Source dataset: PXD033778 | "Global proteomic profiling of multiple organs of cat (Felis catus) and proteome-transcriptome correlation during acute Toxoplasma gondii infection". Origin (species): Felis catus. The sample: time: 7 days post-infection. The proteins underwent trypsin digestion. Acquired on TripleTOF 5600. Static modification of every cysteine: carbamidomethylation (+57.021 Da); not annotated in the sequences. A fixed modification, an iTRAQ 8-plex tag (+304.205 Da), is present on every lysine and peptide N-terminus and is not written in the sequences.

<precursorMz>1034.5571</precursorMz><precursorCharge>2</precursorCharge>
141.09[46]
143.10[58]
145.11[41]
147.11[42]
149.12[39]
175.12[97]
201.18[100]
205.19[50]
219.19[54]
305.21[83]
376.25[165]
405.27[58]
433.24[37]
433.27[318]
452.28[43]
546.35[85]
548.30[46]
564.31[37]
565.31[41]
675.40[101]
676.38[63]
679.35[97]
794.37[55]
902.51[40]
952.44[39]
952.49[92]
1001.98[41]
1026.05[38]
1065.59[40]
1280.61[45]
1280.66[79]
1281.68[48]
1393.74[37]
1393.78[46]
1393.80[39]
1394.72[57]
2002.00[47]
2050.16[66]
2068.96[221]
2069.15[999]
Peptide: QIEINTISASFGGLASR - 90%
Mods: only the fixed ones; Chemical formula: C83[13C]7H150N25[15N]O29; Calculated monoisotopic mass: 2067.1267 Da; Intensity explained: 28%; Cleavages seen: 7 of 16; Source protein: Glutathione synthetase (GSS, A0ABI8A7W8); Neutral mass: 2067.100 Da
Fragment matches: y1 175.12 | y10 952.49 | y13 1280.66 | y14 1393.74 | b1 433.27 | b2 546.35 | b3 675.40 | b5 902.51 | a1 405.27 | parent-NH3²⁺ 1026.05 | tag ion 305.21